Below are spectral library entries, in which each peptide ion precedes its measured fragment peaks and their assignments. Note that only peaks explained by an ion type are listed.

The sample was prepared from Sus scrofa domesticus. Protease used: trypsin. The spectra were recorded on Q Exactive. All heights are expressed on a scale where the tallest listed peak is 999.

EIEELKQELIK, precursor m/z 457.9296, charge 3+
101.071 <116> "immonium Q";
102.055 <246> "a1";
129.102 <999> "y1-H2O";
130.086 <432> "y1-NH3";
147.113 <740> "y1";
215.139 <180> "a2";
242.187 <39> "y2-H2O";
260.196 <78> "y2";
344.181 <119> "a3";
556.323 <91> "y9-H2O^2";
565.335 <39> "y9^2";
613.356 <80> "y5-NH3";
630.375 <126> "y5";
758.475 <68> "y6"
Posterior probability: 99%

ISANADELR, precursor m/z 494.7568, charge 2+
131.081 <122> "int SA-CO";
141.065 <24> "int SA-H2O";
158.092 <79> "y1-NH3";
159.076 <70> "int SA";
173.128 <351> "a2";
175.119 <264> "y1";
183.113 <292> "b2-H2O";
186.087 <92> "int AN";
201.123 <227> "b2";
254.149 <96> "b3-H2O";
271.176 <63> "y2-NH3";
273.119 <45> "int SAN";
288.203 <280> "y2";
399.234 <22> "y3-H2O";
417.245 <284> "y3";
532.271 <181> "y4";
603.307 <252> "y5";
700.326 <94> "y6-NH3";
717.352 <367> "y6";
771.363 <54> "y7-NH3";
788.388 <659> "y7";
875.419 <999> "y8"
Posterior probability: 99%